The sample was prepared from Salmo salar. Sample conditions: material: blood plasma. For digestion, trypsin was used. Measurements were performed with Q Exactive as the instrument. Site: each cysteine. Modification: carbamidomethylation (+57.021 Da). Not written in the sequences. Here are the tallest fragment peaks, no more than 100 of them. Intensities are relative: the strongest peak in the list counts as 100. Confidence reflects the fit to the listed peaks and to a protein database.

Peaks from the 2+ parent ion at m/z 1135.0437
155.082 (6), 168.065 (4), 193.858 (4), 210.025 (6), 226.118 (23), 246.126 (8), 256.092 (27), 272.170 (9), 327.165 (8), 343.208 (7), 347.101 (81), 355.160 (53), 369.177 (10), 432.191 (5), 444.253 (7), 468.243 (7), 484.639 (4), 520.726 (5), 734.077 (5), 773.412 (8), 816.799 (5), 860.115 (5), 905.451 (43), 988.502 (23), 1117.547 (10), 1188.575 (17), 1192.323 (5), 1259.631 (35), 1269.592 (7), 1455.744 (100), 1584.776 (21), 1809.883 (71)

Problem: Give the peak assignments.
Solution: 272.170 y2; 343.208 y3; 444.253 y4; 773.412 y7; 988.502 y9; 1117.547 y10; 1188.575 y11; 1259.631 y12; 1455.744 y14; 1584.776 y15; 1809.883 y18; 905.451 y18^2; 347.101 b3; 155.082 internal PG; 226.118 internal PGA; 355.160 internal PGAE; 468.243 internal PVAAE

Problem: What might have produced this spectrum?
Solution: GECIPGAEPVAAESQSEITAPR (prob. 99%)